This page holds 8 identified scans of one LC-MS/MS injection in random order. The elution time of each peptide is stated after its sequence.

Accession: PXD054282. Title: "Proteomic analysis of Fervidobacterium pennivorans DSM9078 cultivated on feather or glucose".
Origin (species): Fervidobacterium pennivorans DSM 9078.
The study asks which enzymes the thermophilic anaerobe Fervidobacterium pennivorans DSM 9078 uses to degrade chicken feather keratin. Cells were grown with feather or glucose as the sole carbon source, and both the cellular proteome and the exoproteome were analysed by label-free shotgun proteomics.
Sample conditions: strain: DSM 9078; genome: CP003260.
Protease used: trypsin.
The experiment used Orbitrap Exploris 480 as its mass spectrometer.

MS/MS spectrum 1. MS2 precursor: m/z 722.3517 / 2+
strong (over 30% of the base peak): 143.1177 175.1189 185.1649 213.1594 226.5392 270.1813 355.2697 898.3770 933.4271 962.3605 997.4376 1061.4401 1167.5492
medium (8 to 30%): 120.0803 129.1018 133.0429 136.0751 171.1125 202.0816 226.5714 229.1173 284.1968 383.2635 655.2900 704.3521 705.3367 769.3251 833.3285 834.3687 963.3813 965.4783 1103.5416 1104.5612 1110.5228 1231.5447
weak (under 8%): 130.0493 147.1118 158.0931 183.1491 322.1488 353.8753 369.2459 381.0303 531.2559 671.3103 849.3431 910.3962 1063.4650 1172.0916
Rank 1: VLGIVENM[Oxidation]SYM[Oxidation]R - almost certain
Peaks accounted for: 136.0751 (imm. Y); 143.1177 (int LG-CO); 158.0931 (y1-NH3); 171.1125 (int LG); 175.1189 (y1); 185.1649 (a2); 213.1594 (b2); 229.1173 (int VE); 270.1813 (b3); 284.1968 (int LGI); 355.2697 (a4); 383.2635 (b4); 655.2900 (y5-CH4SO); 769.3251 (y6-CH4SO); 833.3285 (y6); 898.3770 (y7-CH4SO); 997.4376 (y8-CH4SO); 1061.4401 (y8); 1110.5228 (y9-CH4SO); 1167.5492 (y10-CH4SO); 1231.5447 (y10)
Recorded at 51.1 min

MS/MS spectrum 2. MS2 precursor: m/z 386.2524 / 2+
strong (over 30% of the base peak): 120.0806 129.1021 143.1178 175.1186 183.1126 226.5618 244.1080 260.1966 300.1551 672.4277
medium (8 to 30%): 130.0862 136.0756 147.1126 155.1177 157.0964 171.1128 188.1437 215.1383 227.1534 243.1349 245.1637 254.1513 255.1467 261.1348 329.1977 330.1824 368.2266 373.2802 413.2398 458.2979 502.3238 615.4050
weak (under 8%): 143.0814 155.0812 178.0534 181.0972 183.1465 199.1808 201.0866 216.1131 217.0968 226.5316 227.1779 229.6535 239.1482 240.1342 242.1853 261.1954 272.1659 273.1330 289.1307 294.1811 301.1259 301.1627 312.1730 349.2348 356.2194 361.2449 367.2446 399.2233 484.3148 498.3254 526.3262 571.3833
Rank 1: VGIEILK - almost certain
Peaks accounted for: 129.1021 (a2); 130.0862 (y1-NH3); 147.1126 (y1); 157.0964 (b2); 242.1853 (a3); 260.1966 (y2); 300.1551 (int GIE); 356.2194 (int IEI); 373.2802 (y3); 399.2233 (b4); 413.2398 (int GIEI); 484.3148 (y4-H2O); 502.3238 (y4); 615.4050 (y5); 672.4277 (y6)
Recorded at 55.8 min

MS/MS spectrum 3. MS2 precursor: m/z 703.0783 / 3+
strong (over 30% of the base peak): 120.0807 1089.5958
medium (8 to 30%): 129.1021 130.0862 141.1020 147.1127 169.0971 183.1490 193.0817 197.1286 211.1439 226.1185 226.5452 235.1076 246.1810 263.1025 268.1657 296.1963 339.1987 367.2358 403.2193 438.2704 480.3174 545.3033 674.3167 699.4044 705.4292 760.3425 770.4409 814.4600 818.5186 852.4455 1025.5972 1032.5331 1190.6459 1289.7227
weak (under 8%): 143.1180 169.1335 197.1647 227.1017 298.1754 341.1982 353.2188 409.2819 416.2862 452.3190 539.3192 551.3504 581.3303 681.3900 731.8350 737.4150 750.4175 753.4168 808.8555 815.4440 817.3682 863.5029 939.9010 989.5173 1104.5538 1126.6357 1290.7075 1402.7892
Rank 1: APVVLPQIVTPELTNM[Oxidation]LKK - almost certain
Peaks accounted for: 129.1021 (y1-H2O); 130.0862 (y1-NH3); 141.1020 (a2); 147.1127 (y1); 169.0971 (b2); 268.1657 (b3); 296.1963 (int PVV); 298.1754 (int VTP); 367.2358 (b4); 409.2819 (int PVVL); 438.2704 (int VLPQ); 480.3174 (b5); 539.3192 (int PQIVT); 545.3033 (y9^2+); 705.4292 (b7); 750.4175 (y6); 814.4600 (y14^2+); 818.5186 (b8); 863.5029 (y7); 1025.5972 (y9-CH4SO); 1089.5958 (y9); 1190.6459 (y10); 1289.7227 (y11); 1402.7892 (y12)
Recorded at 80.2 min

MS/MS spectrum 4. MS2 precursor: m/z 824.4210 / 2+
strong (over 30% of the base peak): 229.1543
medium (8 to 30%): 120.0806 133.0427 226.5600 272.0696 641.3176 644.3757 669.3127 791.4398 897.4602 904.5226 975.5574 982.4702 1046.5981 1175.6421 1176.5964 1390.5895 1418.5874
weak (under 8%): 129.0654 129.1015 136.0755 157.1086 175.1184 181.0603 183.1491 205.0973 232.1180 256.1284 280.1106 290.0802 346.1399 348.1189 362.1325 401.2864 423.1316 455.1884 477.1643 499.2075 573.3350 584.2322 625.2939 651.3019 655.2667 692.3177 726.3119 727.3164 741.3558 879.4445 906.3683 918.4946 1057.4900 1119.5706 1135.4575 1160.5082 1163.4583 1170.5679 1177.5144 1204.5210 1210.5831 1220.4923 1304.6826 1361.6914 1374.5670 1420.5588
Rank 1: AGTGGEEAALFAGDLLR - almost certain
Peaks accounted for: 120.0806 (imm. F); 129.0654 (b2); 157.1086 (y1-H2O); 175.1184 (y1); 401.2864 (y3); 455.1884 (b6-H2O); 573.3350 (y5); 584.2322 (b7-H2O); 644.3757 (y6); 655.2667 (b8-H2O); 791.4398 (y7); 904.5226 (y8); 975.5574 (y9); 1046.5981 (y10); 1057.4900 (b12-H2O); 1175.6421 (y11); 1304.6826 (y12)
Recorded at 86.7 min

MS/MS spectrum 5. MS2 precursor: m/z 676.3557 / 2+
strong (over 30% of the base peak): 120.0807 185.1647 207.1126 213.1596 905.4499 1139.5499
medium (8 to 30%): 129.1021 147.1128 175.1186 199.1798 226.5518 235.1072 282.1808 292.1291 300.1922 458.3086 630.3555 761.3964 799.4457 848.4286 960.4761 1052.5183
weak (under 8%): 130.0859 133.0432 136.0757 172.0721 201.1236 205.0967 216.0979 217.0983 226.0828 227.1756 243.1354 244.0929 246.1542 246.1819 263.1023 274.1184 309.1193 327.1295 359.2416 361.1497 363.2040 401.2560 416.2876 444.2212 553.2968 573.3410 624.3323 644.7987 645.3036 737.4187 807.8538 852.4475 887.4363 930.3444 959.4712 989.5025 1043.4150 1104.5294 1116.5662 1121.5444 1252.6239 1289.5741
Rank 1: VISFGSMGDVLAR - almost certain
Peaks accounted for: 120.0807 (imm. F); 175.1186 (y1); 185.1647 (a2); 201.1236 (int IS); 205.0967 (int FG); 207.1126 (int SF-CO); 213.1596 (b2); 217.0983 (int SF-H2O); 235.1072 (int SF); 246.1542 (y2); 274.1184 (int SFG-H2O); 282.1808 (b3-H2O); 292.1291 (int SFG); 300.1922 (b3); 359.2416 (y3); 444.2212 (y9-H2O^2+); 458.3086 (y4); 630.3555 (y6); 761.3964 (y7); 848.4286 (y8); 887.4363 (y9-H2O); 905.4499 (y9); 1052.5183 (y10); 1121.5444 (y11-H2O); 1139.5499 (y11); 1252.6239 (y12)
Recorded at 82.2 min

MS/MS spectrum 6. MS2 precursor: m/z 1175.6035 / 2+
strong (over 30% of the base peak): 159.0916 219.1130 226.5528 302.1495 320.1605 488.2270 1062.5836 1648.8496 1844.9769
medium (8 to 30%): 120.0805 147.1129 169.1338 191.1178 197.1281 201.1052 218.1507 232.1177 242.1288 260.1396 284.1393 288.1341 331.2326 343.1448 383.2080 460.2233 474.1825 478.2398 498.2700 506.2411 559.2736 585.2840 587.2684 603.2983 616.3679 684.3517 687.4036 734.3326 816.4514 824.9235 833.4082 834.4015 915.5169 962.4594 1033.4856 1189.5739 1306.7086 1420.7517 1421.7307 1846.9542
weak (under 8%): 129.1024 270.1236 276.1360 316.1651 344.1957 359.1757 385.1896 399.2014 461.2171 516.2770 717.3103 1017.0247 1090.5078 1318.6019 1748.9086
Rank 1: FATWPVPMNMLFVEAGVEIAK - almost certain
Peaks accounted for: 120.0805 (imm. F); 129.1024 (y1-H2O); 147.1129 (y1); 159.0916 (imm. W); 169.1338 (int PV-CO); 191.1178 (a2); 197.1281 (int PV); 201.1052 (b2-H2O); 218.1507 (y2); 219.1130 (b2); 260.1396 (int TW-CO); 270.1236 (int TW-H2O); 284.1393 (int WP); 288.1341 (int TW); 302.1495 (b3-H2O); 320.1605 (b3); 331.2326 (y3); 343.1448 (int PMN); 359.1757 (int NML); 383.2080 (int WPV); 385.1896 (int TWP); 474.1825 (int PMNM); 488.2270 (b4-H2O); 506.2411 (b4); 585.2840 (b5-H2O); 587.2684 (int PMNML); 603.2983 (b5); 616.3679 (y6); 684.3517 (b6-H2O); 687.4036 (y7); 734.3326 (int PMNMLF); 816.4514 (y8); 824.9235 (y15^2+); 915.5169 (y9); 1062.5836 (y10); 1306.7086 (y12); 1420.7517 (y13); 1648.8496 (y15); 1844.9769 (y17)
Recorded at 99.5 min

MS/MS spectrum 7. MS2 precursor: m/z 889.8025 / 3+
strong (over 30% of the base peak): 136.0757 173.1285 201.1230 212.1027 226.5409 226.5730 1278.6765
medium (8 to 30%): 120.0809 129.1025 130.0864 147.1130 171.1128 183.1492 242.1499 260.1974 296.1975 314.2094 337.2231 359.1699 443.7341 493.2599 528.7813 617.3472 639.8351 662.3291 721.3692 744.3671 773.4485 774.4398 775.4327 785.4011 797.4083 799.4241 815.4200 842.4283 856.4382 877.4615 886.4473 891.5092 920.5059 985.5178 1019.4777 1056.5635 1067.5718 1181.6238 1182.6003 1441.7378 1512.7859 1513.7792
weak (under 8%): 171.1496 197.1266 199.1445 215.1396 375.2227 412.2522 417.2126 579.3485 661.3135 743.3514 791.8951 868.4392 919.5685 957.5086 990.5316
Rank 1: SLLSEDVAAVAVAYPNFFGVIEDLK - almost certain
Peaks accounted for: 120.0809 (imm. F); 129.1025 (y1-H2O); 130.0864 (y1-NH3); 136.0757 (imm. Y); 147.1130 (y1); 171.1128 (int VA); 173.1285 (a2); 201.1230 (b2); 212.1027 (int PN); 242.1499 (int VAA); 260.1974 (y2); 296.1975 (b3-H2O); 314.2094 (b3); 359.1699 (int PNF); 375.2227 (y3); 617.3472 (y5); 639.8351 (y11^2+); 662.3291 (int PNFFGV); 721.3692 (y12^2+); 744.3671 (b7); 773.4485 (y7); 785.4011 (y22^3+); 797.4083 (b8-H2O); 815.4200 (b8); 868.4392 (b9-H2O); 886.4473 (b9); 920.5059 (y8); 985.5178 (b10); 1056.5635 (b11); 1067.5718 (y9); 1181.6238 (y10); 1278.6765 (y11); 1441.7378 (y12); 1512.7859 (y13); 1513.7792 (y13 isotope)
Recorded at 99.7 min

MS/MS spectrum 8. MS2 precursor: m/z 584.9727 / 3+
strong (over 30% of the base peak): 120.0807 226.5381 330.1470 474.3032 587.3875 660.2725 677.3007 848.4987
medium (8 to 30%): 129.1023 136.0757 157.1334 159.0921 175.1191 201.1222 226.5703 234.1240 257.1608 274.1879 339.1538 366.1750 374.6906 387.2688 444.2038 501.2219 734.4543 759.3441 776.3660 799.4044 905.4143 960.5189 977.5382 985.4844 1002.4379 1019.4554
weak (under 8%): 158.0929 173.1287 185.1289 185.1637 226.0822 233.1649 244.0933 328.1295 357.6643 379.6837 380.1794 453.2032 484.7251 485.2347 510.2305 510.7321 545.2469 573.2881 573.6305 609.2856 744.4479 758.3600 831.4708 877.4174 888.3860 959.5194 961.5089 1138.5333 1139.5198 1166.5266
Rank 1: QYRNDVENFLSLVR - almost certain
Peaks accounted for: 120.0807 (imm. F); 136.0757 (imm. Y); 158.0929 (y1-NH3); 173.1287 (int LS-CO); 175.1191 (y1); 201.1222 (int LS); 226.0822 (int EN-H2O); 244.0933 (int EN); 257.1608 (y2-NH3); 274.1879 (y2); 330.1470 (b5-H2O^2+); 339.1538 (b5^2+); 379.6837 (b6-H2O^2+); 380.1794 (b6-NH3^2+); 387.2688 (y3); 444.2038 (b7-H2O^2+); 453.2032 (b7^2+); 474.3032 (y4); 501.2219 (b8-H2O^2+); 510.2305 (b8^2+); 510.7321 (b8^2+ isotope); 545.2469 (b4-NH3); 587.3875 (y5); 660.2725 (b5-NH3); 677.3007 (b5); 734.4543 (y6); 758.3600 (b6-H2O); 759.3441 (b6-NH3); 776.3660 (b6); 831.4708 (y7-NH3); 848.4987 (y7); 877.4174 (a7); 888.3860 (b7-NH3); 905.4143 (b7); 960.5189 (y8-NH3); 977.5382 (y8); 1002.4379 (b8-NH3); 1019.4554 (b8); 1138.5333 (a9); 1166.5266 (b9)
Recorded at 82.1 min